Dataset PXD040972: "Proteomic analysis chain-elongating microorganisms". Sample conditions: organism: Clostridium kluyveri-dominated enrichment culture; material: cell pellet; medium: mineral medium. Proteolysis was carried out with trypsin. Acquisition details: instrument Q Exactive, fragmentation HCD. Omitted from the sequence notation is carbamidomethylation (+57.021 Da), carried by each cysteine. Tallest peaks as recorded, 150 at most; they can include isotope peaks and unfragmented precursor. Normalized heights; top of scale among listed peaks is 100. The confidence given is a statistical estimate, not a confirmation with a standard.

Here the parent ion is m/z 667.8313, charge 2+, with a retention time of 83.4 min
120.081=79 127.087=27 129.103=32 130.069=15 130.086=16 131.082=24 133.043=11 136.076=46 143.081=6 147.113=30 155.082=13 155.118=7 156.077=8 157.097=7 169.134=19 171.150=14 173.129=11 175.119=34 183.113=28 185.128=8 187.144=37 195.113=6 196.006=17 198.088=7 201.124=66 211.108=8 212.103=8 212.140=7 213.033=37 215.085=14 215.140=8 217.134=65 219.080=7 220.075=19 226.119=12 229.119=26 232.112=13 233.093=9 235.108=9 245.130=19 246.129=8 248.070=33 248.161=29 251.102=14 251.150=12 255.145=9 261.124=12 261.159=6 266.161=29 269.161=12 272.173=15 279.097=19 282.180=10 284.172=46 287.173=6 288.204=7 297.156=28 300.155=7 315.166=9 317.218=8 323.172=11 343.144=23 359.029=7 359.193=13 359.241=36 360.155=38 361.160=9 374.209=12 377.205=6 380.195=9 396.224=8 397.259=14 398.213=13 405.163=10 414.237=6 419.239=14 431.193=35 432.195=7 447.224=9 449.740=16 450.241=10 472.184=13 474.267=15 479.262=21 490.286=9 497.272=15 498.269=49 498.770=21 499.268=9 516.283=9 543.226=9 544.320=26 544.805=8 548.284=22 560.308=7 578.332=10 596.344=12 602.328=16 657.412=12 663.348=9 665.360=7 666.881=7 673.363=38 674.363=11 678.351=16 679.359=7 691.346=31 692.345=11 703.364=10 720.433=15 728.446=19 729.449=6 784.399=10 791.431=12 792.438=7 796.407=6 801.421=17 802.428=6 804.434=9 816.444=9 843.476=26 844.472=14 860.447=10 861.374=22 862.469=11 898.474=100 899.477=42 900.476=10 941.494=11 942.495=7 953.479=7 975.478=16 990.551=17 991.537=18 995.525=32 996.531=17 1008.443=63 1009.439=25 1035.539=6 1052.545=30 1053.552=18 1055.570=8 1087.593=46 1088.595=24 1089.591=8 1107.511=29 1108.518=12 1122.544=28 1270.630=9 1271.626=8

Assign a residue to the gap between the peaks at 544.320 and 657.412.
For a gap of 113.092, the match is leucine or isoleucine (L/I), with residue mass 113.084.

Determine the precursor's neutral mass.
The m/z less the proton mass (1.00728), all multiplied by 2, is 1333.648 Da.

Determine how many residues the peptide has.
11 residues long.

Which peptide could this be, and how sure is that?
SCPFDAIFIHK - 99%

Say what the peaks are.
y1: 147.113
y2: 284.172
y3: 397.259
y4: 544.320
y5: 657.412
y6: 728.446
y7: 843.476
y8: 990.551
y9: 1087.593
b2: 248.070
y1-H2O: 129.103
y1-NH3: 130.086
y2-H2O: 266.161
a2: 220.075
imm(F): 120.081
imm(C(cam)): 133.043
y6 M+1: 729.449
y7 M+1: 844.472
y9 M+1: 1088.595
y9 M+2: 1089.591